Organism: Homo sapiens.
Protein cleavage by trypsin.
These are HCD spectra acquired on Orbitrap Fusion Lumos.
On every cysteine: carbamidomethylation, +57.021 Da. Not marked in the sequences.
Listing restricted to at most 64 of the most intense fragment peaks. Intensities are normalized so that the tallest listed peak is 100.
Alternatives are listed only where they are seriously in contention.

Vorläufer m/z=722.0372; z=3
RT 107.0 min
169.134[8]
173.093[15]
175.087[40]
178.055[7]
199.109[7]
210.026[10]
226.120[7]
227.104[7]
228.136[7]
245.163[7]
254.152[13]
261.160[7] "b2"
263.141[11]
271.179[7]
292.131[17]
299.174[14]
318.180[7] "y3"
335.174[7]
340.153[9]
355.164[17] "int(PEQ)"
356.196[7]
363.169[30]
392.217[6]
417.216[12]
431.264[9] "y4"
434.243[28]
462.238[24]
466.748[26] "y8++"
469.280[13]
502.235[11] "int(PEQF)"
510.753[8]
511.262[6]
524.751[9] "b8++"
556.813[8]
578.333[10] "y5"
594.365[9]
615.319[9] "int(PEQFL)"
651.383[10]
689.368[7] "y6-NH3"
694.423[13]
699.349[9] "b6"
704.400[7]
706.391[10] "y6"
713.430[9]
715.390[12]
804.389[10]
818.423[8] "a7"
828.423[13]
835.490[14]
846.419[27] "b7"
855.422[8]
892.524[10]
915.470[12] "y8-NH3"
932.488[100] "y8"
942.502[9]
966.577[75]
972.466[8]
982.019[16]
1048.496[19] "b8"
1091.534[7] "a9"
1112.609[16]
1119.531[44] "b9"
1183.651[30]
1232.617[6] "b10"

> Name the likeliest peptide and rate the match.
FLVHDSFW(ox)ALPEQFLGNK [90%]

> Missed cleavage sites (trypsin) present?
No site was missed.

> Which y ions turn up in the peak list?
y3, y4, y5, y6 and y8.

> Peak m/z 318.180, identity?
Assignment for m/z 318.180: y3, i.e. the last 3 residues (GNK), charge 1+.

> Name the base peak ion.
Peak at m/z 932.488, assigned y8: the last 8 residues (PEQFLGNK), charge 1+.